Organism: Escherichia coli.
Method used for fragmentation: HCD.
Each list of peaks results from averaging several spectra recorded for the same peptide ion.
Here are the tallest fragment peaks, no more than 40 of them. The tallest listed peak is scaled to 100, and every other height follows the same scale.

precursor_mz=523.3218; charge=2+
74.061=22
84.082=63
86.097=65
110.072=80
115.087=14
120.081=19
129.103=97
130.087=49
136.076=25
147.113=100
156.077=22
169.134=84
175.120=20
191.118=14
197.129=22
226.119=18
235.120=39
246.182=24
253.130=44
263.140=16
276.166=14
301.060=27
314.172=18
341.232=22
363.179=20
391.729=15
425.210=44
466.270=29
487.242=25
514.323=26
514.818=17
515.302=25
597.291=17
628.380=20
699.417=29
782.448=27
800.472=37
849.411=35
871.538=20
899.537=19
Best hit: RTGTVLATVK
Probability correct: 0.99
Also possible: none in contention
PTMs: none
Molecular formula: C45H84N14O14
Intensity explained: 50%
Backbone bonds with an ion: 5 of 9
Order not fixed by the main ion series: R1-V5
Annotated peaks:
74.061  immonium T
84.082  immonium K-NH3
86.097  immonium L/I
129.103  y1-H2O
130.087  y1-NH3
147.113  y1
246.182  y2
391.729  b8-H2O 2+
514.323  prec-H2O 2+
514.818  prec-H2O 2+ iso1
515.302  b5
628.380  b6
699.417  b7
782.448  b8-H2O
800.472  b8
871.538  y9-H2O
899.537  b9